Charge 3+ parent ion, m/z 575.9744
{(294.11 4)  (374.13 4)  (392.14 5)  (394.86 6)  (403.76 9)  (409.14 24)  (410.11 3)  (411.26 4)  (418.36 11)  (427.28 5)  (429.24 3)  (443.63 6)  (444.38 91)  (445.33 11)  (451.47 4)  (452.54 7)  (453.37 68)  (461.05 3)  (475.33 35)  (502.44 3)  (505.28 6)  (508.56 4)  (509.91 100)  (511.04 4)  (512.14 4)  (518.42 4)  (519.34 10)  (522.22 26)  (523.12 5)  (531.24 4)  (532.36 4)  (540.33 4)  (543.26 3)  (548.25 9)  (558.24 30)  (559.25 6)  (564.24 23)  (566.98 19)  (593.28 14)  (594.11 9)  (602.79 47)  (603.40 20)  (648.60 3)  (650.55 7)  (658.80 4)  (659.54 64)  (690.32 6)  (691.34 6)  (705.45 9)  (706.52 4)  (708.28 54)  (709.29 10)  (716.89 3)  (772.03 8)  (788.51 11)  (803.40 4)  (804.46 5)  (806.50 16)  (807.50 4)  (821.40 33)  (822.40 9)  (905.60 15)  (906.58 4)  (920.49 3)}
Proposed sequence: [TMTpro]-TLWTVLDAIDQM[Oxidation]
Conf.: 99%
Modified residues: a TMTpro tag on the N-terminus and oxidation on M12 | Formula: C71[13C]7H125N15[15N]2O24S | Calculated mass: 1724.8980 Da | Precursor error: +2.0 ppm | Bond coverage: 9 of 11 | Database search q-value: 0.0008 | Cleavage: one end was not made by the enzyme | Order not fixed by the main ion series: T1-L2, Q11-M12
Ion assignments: 509.91: b6++, 453.37: b5++, 659.54: b9++, 708.28: y6, 602.79: b8++, 821.40: y7, 558.24: b7-H2O++, 522.22: y4, 409.14: y3, 806.50: b4, 905.60: b5, 593.28: y5, 788.51: b4-H2O, 709.29: y6 iso1, 519.34: b2, 403.76: b4++, 822.40: y7 iso1, 705.45: b3, 690.32: y6-H2O, 523.12: y4 iso1, 392.14: y3-NH3, 906.58: b5 iso1, 294.11: y2, 803.40: y7-H2O, 706.52: b3 iso1, 807.50: b4 iso1, 920.49: y8, 716.89: b10++, 410.11: y3 iso1

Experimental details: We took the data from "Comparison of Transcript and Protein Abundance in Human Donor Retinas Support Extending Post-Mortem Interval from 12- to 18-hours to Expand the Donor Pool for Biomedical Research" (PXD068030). The sample was taken from Homo sapiens. Sample details: material: retina (macular punch inferior to fovea); mixed in multiplex: post-mortem interval 12 h and 18 h, 7 donors; fraction: high pH fraction 29% acetonitrile. Protease for the digest: trypsin. Fragment spectra were generated by CID and measured on Orbitrap Eclipse. Expect fragment mass errors of up to 0.5 m/z.